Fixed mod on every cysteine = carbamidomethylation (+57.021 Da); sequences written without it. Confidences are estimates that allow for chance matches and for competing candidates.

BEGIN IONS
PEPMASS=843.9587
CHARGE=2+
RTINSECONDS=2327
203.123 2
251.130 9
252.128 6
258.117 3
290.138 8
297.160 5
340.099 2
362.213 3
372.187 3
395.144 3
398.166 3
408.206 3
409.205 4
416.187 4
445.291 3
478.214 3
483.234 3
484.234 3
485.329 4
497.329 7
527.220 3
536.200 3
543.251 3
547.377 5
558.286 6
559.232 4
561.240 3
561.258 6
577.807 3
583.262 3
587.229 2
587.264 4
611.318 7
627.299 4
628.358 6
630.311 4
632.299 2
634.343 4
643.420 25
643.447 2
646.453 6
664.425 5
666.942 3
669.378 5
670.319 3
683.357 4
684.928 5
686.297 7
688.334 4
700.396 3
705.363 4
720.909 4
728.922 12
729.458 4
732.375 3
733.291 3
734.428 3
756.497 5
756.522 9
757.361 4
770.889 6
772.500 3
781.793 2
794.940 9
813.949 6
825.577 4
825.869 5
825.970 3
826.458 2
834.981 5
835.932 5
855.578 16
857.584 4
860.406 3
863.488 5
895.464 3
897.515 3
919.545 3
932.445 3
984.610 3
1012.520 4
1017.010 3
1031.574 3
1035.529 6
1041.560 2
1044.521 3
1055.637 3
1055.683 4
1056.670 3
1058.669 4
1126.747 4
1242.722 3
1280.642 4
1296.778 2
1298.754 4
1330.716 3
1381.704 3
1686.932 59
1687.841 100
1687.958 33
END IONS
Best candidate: VMGTGDAAEVIPTIGKK
Confidence in the match: probable
Elemental formula: C73H127N19O24S
Precursor error: +0.4 ppm
Intensity explained: 22%
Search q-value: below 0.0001
Neutral mass: 1685.903 Da
Residues whose order the peaks leave open: V1-M2, G5-D6, P12-K17
Explained peaks: a2 at 203.123, b6 at 561.240, y6 at 643.420, y14 2+ at 700.396, y15 2+ at 728.922, y7 at 756.497, y8 at 855.578, y9 at 984.610, b11 at 1044.521, y10 at 1055.637, y13 at 1298.754, precursor at 1686.932

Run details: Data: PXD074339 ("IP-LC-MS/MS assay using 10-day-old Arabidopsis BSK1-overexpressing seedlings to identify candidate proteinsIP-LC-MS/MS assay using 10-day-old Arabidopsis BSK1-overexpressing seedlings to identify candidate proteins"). organism=Arabidopsis thaliana. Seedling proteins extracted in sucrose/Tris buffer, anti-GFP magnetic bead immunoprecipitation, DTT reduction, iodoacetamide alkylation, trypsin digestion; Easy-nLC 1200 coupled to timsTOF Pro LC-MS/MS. Sample conditions: material: seedlings; time: 10 days; extract: anti-GFP immunoprecipitation. The protein sample was treated with trypsin for digestion. Peptides were fragmented with CID and the spectra were recorded on timsTOF Pro.